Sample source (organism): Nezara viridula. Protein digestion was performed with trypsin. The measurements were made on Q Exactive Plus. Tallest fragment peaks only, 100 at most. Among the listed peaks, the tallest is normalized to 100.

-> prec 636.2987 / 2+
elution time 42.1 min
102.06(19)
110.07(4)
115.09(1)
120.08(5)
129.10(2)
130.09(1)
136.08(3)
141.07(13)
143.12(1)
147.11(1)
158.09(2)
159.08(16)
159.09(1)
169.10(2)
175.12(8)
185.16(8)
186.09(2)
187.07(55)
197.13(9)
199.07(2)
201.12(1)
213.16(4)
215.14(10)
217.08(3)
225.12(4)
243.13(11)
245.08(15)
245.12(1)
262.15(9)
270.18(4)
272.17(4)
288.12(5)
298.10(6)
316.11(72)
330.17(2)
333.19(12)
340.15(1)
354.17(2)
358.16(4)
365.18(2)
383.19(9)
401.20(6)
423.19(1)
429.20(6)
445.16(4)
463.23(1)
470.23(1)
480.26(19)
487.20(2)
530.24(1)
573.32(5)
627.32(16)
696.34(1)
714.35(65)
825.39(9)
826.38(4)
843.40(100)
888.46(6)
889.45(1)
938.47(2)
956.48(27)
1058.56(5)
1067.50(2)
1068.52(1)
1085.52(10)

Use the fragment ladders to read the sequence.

Charge 2+ and m/z 636.2987 put the neutral mass of the precursor at 1270.583 Da.

Reading the y ions from the C-terminus, with water plus a proton (19.018) as the start:
y1 175.12: +156.10 = R
y2 262.15: +87.03 = S
y3 333.19: +71.04 = A
y4 480.26: +147.07 = F
y5 627.32: +147.06 = F
y6 714.35: +87.03 = S
y7 843.40: +129.05 = E
y8 956.48: +113.08 = L/I
y9 1085.52: +129.04 = E
Delta (MH+ - last y): 186.07 = a gap (could be W, or A + D, or E + G, in either order)

b series, N-terminal residue first, counted from a proton (1.007):
b 187.07: +186.06 = a gap (could be W, or A + D, or E + G, in either order)
b 316.11: +129.04 = E
b 429.20: +113.09 = L/I

So far the sequence reads {186.06}ELESFFASR, with masses in place of the unread parts. Any L could be I.

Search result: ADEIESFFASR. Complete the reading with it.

186.06: AD, 186.064 by calculation
Calculated mass 1270.583 Da; observed 1270.583 Da.

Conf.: 99%
Explained peaks:
| m/z | ion |
|---|---|
| 102.06 | immonium E |
| 120.08 | immonium F |
| 158.09 | y1-NH3 |
| 159.08 | a2 |
| 175.12 | y1 |
| 187.07 | b2 |
| 199.07 | internal ES-H2O |
| 215.14 | internal EI-CO |
| 217.08 | internal ES |
| 225.12 | internal EI-H2O |
| 243.13 | internal EI |
| 245.08 | internal DE |
| 245.12 | y2-NH3 |
| 262.15 | y2 |
| 288.12 | a3 |
| 298.10 | b3-H2O |
| 316.11 | b3 |
| 330.17 | internal IES |
| 333.19 | y3 |
| 340.15 | internal DEI-H2O |
| 358.16 | internal DEI |
| 401.20 | a4 |
| 429.20 | b4 |
| 463.23 | y4-NH3 |
| 470.23 | y8-NH3²⁺ |
| 480.26 | y4 |
| 487.20 | internal DEIE |
| 627.32 | y5 |
| 696.34 | y6-H2O |
| 714.35 | y6 |
| 825.39 | y7-H2O |
| 826.38 | y7-NH3 |
| 843.40 | y7 |
| 938.47 | y8-H2O |
| 956.48 | y8 |
| 1085.52 | y9 |